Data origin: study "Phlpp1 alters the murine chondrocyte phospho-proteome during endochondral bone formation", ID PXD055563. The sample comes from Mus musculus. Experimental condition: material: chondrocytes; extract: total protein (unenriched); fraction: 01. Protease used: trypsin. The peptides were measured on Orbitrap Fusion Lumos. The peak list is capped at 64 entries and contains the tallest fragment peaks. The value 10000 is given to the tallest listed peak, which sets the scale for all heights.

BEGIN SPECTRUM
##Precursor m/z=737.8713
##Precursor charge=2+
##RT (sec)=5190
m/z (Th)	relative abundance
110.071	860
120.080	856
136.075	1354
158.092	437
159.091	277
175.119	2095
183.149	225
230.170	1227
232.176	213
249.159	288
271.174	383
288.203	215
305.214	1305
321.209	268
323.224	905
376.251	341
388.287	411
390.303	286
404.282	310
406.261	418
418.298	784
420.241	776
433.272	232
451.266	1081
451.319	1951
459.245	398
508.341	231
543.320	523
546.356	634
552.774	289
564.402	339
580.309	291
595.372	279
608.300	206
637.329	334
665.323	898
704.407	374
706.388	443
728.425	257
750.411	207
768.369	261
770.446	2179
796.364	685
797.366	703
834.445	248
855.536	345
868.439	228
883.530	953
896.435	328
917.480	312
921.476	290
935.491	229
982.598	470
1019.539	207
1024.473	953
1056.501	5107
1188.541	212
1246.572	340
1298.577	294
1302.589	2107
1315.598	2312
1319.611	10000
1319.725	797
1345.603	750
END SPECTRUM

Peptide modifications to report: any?
Yes, record a TMTpro tag on the N-terminus.

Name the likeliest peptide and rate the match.
(tmtpro)-DGMGMVEYLR - firm, 99%

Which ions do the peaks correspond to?
136.075  imm Y
158.092  y1-NH3
175.119  y1
271.174  y2-NH3
288.203  y2
305.214  cleaved tag
420.241  b1
451.266  y3
580.309  y4
608.300  b3
637.329  a4
665.323  b4
768.369  a5
796.364  b5
797.366  b5 isotope
1024.473  b7

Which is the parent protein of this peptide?
Serine/arginine-rich splicing factor 9 (Srsf9, Q9D0B0), residues 146 to 155.

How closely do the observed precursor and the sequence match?
Referenced to the computed m/z of 737.8713, the error is 0.0 ppm.